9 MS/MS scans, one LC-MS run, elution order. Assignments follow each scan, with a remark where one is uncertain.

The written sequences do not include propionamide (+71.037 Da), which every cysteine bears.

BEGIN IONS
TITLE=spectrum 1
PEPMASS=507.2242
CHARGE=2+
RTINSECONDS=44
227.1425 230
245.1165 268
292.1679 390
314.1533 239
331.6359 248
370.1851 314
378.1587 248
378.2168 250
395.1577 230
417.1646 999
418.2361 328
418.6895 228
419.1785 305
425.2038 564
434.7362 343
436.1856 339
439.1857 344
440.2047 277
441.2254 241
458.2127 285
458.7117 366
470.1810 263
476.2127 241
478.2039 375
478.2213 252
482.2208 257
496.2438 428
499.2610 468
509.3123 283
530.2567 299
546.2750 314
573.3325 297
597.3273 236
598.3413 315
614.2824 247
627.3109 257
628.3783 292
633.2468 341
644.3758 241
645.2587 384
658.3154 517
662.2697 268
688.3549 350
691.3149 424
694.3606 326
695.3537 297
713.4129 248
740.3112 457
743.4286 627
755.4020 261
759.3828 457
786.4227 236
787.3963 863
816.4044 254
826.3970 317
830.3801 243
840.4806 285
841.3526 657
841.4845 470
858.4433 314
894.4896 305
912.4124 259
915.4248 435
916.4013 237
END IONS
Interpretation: unassigned
Neutral mass: 1012.434 Da

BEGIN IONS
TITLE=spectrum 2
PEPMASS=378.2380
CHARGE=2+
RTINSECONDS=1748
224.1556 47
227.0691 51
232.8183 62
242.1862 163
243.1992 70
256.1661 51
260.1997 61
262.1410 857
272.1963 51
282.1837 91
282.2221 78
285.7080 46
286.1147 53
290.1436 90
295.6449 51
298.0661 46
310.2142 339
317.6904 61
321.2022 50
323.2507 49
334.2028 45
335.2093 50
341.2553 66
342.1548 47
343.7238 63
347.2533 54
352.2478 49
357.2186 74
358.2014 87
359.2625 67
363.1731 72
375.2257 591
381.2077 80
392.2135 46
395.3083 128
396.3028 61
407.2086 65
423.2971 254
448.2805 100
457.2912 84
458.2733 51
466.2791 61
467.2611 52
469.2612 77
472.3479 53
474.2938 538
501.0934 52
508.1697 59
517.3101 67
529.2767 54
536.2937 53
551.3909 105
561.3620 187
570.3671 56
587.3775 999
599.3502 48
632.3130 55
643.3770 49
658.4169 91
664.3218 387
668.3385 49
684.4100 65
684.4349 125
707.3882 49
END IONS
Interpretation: APLVLKD, 85%
PTMs: none
Bond coverage: 5 of 6
Taxon: Homo sapiens
Neutral mass: 754.461 Da
Stretches of unproven order: K6-D7
Marked peaks: 262.1410 (y2+ +KD), 375.2257 (y3+ +L), 474.2938 (y4+ +V), 587.3775 (y5+ +L), 684.4349 (y6+ +P), 282.1837 (b3+ +APL), 357.2186 (y3-H2O+), 358.2014 (y3-NH3+), 334.2028 (y6-NH3++), 242.1862 (int. LK), 310.2142 (int. PLV), 341.2553 (int. VLK), 423.2971 (int. PLVL), 551.3909 (int. PLVLK)

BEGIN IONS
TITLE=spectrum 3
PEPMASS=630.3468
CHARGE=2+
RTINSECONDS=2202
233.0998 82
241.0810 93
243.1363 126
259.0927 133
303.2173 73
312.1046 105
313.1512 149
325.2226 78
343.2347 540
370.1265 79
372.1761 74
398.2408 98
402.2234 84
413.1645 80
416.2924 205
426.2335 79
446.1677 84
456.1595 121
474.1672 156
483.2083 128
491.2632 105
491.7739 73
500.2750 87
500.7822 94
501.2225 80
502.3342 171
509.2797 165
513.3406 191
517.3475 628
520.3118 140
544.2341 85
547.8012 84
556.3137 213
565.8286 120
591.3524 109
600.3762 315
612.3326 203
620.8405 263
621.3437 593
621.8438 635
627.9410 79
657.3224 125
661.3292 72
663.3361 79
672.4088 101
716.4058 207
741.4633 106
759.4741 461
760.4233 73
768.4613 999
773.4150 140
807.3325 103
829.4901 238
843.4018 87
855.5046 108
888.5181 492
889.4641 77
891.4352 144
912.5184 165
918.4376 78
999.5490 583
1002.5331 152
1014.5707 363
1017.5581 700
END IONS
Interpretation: ELEEEITLRK, 95%
PTMs: none
Bond coverage: 7 of 9
Taxon: Homo sapiens
Neutral mass: 1258.679 Da
Stretches of unproven order: E5-I6, R9-K10
Marked peaks: 303.2173 (y2+ +RK), 416.2924 (y3+ +L), 517.3475 (y4+ +T), 759.4741 (y6+ +EI), 888.5181 (y7+ +E), 1017.5581 (y8+ +E), 509.2797 (y8++), 565.8286 (y9++ +L), 243.1363 (b2+ +EL), 372.1761 (b3+ +E), 501.2225 (b4+ +E), 741.4633 (y6-H2O+), 999.5490 (y8-H2O+), 500.2750 (y8-H2O++), 483.2083 (b4-H2O+), 621.3437 (prec-H2O++), 621.8438 (prec-NH3++), 241.0810 (int. EE-H2O), 259.0927 (int. EE)
Another precursor seems to contribute: FPGQLNADLRK (2+, m/z 629.85): 716.4058 (y6+), 829.4901 (y7+), 843.4018 (b8+), 1014.5707 (y9+)

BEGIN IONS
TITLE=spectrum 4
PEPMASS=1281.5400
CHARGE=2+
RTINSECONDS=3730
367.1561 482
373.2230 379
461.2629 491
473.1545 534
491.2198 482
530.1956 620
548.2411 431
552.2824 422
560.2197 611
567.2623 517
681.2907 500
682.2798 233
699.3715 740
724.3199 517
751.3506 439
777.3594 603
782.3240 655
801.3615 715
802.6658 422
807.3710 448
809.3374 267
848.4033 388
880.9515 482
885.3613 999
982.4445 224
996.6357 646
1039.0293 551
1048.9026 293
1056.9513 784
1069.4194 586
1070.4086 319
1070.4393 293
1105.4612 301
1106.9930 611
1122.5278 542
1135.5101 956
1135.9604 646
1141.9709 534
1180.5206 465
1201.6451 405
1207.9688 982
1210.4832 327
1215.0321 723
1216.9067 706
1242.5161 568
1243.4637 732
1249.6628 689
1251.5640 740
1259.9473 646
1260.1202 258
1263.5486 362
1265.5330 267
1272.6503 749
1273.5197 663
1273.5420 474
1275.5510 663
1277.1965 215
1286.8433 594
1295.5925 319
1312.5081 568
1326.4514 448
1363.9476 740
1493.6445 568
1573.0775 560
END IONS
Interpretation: AMYSIDINDVQDQCSCCSPTR, 50%
Neutral mass: 2561.065 Da
Marked peaks: 373.2230 (y3+ +PTR), 1069.4194 (y8+), 1312.5081 (y10+ +DQ), 1180.5206 (y19++), 681.2907 (b6+), 1122.5278 (b10+), 1493.6445 (b13+ +QDQ)

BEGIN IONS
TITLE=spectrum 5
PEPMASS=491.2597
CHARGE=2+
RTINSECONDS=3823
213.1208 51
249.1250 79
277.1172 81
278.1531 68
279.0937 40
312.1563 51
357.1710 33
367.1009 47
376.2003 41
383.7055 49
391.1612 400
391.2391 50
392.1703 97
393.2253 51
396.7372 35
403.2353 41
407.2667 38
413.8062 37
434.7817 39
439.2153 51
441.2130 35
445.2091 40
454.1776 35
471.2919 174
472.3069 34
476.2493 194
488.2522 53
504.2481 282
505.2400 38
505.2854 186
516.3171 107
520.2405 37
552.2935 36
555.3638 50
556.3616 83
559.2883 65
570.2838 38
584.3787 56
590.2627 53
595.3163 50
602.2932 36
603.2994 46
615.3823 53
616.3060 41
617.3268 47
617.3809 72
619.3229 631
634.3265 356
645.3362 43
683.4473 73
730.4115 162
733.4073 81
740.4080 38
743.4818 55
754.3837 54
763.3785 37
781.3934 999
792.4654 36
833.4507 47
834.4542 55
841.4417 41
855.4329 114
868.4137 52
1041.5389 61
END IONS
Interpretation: SIFENLMK, 90%
PTMs: none
Bond coverage: 5 of 7
Taxon: Homo sapiens
Neutral mass: 980.505 Da
Stretches of unproven order: S1-I2, M7-K8
Marked peaks: 278.1531 (y2+ +MK), 391.2391 (y3+ +L), 505.2854 (y4+ +N), 634.3265 (y5+ +E), 781.3934 (y6+ +F), 488.2522 (y4-NH3+), 763.3785 (y6-H2O+), 391.1612 (int. FEN), 504.2481 (int. IFEN)

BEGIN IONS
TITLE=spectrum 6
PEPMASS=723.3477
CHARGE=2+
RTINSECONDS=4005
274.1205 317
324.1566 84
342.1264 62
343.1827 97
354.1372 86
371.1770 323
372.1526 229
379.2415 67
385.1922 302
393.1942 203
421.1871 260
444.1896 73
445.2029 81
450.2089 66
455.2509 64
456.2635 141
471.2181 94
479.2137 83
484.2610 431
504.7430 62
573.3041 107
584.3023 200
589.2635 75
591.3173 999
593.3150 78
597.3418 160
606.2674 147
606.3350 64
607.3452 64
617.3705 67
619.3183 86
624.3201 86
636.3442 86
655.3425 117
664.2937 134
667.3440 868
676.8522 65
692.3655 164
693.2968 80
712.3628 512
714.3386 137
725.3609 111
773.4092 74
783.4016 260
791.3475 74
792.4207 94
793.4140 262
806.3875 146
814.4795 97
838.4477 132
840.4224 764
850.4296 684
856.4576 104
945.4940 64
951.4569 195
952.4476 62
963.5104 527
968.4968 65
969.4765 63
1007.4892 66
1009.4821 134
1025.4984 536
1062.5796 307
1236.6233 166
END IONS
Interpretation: none found
Neutral mass: 1444.681 Da

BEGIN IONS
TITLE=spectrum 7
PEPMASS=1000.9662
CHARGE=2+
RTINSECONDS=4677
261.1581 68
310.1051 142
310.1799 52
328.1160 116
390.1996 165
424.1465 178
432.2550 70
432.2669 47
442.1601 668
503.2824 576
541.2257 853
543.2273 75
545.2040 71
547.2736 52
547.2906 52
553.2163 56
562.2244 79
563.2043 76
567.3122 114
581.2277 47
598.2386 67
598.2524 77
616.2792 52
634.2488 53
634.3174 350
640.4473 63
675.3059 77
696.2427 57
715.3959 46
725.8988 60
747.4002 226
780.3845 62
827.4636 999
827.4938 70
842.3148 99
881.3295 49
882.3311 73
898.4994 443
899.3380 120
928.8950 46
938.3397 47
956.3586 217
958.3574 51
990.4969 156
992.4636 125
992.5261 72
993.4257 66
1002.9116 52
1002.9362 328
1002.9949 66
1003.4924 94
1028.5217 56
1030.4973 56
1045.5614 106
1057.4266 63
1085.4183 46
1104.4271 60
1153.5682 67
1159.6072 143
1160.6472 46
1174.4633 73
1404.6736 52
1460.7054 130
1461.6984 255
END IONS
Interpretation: none found
Neutral mass: 1999.918 Da

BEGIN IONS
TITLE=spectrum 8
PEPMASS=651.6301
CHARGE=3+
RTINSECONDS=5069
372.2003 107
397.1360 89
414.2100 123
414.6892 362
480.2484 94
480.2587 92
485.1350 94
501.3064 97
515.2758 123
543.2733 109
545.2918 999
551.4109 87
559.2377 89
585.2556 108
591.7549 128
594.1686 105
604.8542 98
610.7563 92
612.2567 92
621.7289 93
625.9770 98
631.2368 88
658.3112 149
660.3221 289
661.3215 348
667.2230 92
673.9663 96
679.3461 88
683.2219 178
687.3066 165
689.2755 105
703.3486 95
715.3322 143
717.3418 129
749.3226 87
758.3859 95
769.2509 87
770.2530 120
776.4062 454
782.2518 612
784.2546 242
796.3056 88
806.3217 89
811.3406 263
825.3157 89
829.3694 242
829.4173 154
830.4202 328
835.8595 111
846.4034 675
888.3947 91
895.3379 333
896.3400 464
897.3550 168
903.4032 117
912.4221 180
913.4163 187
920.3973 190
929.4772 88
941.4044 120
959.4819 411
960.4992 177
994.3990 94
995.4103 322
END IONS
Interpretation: no reliable match
Neutral mass: 1951.868 Da

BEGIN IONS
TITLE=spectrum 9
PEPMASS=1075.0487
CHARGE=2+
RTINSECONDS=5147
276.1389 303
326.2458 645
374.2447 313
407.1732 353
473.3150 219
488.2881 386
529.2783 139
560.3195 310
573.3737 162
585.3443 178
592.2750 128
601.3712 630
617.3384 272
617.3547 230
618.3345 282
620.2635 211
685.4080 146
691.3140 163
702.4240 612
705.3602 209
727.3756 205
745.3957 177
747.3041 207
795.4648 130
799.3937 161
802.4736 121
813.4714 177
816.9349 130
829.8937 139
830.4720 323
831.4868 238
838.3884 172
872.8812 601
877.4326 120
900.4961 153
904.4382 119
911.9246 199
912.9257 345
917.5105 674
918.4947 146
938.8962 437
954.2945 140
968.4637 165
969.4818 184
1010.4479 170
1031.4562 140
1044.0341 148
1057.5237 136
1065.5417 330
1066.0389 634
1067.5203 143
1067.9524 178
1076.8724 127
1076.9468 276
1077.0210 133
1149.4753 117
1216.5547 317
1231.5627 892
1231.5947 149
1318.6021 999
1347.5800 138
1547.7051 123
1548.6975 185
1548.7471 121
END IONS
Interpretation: no confident match
Neutral mass: 2148.083 Da
Seems to contain ions of: VLLFQTQSPEEMQGWINK (2+, m/z 1074.54): 326.2458 (b3+), 473.3150 (b4+), 560.3195 (y4+), 601.3712 (b5+), 617.3384 (y5+), 745.3957 (y6+), 830.4720 (b7+), 917.5105 (b8+), 1318.6021 (y11+)

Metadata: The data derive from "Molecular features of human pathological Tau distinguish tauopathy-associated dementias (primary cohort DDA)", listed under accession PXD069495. Derived from Homo sapiens. Conditions of this sample: material: cerebral cortex; clinical group: Alzheimer disease; extract: sarkosyl-insoluble fraction. Digestion of the proteins employed trypsin. Instrument | timsTOF Pro.